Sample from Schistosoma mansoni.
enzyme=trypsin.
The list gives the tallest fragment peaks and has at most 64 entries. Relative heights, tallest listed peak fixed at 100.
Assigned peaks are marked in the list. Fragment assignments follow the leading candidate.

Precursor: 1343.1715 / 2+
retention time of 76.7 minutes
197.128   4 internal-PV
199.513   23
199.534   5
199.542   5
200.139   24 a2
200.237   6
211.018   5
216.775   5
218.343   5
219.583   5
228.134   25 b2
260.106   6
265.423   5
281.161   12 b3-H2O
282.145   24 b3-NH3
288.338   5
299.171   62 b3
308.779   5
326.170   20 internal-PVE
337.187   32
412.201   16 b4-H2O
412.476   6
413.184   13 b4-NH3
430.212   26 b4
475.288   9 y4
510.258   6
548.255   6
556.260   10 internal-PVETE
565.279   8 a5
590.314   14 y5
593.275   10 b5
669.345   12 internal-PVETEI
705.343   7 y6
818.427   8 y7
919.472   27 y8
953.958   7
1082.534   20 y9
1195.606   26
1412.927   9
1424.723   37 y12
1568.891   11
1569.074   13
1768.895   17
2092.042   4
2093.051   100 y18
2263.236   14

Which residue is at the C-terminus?
Lysine [K].

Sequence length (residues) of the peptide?
Its length is 23 residues.

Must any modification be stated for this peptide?
No modifications to list.

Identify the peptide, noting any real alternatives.
QVAMYPVETEITQLYTLDDSQLK (0.99)

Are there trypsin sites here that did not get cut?
It has none.

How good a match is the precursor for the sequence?
The computed m/z is 1343.1700; the error is therefore +1.1 ppm.

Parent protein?
TROVE domain-containing protein (A0A5K4F375), residues 3201 to 3223 (shared; other genes: 2).

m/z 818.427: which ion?
The peak at m/z 818.427 belongs to y7, i.e. the last 7 residues (LDDSQLK), charge 1+.